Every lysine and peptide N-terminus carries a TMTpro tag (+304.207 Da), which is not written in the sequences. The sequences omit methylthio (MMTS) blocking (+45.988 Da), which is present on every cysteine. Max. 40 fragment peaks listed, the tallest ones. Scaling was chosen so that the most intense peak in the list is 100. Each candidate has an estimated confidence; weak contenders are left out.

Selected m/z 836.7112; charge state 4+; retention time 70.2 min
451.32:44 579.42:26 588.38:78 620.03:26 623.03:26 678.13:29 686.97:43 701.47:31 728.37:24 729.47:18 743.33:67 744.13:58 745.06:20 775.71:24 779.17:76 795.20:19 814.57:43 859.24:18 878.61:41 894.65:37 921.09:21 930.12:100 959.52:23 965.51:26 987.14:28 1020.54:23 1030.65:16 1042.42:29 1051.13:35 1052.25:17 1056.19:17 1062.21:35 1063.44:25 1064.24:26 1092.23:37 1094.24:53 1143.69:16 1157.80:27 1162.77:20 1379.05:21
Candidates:
- AQIQQFHSQIAAQTSASVLAEELHK [0.99]
Mods: only the fixed ones; Molecular formula: C135[13C]14H241N37[15N]4O45; Bond coverage: 14 of 24; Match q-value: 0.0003; From protein: Kinectin (KTN1, Q86UP2); Location: 583-607; Order taken from the database: A1-F6, T14-V18
Explained peaks:
451.32 44 y1
579.42 26 b7++
588.38 78 y2
620.03 26 none
623.03 26 b8++
678.13 29 none
686.97 43 b9++
701.47 31 y3
728.37 24 b4-NH3
729.47 18 none
743.33 67 b10++
744.13 58 none
745.06 20 none
775.71 24 y19+++
779.17 76 b11++
795.20 19 y12++
814.57 43 b12++
859.24 18 y13++
878.61 41 b13++
894.65 37 y14++
921.09 21 none
930.12 100 y15++
959.52 23 y5
965.51 26 b24+++
987.14 28 none
1020.54 23 b6
1030.65 16 y6
1042.42 29 none
1051.13 35 none
1052.25 17 none
1056.19 17 none
1062.21 35 none
1063.44 25 none
1064.24 26 none
1092.23 37 b18-H2O++
1094.24 53 y18++
1143.69 16 y7
1157.80 27 b19++ or b7
1162.77 20 y19++
1379.05 21 b23++

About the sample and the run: The sample is from Homo sapiens. Recorded for this sample: strain: neuroblastoma cell line expressing inducible ALK-BirA*; material: cells; extract: streptavidin pull-down of biotinylated proteins. Proteolysis was carried out with trypsin. Which instrument and fragmentation? Orbitrap Fusion Lumos and CID. Fragment masses are of low resolution, good to about 0.5 m/z.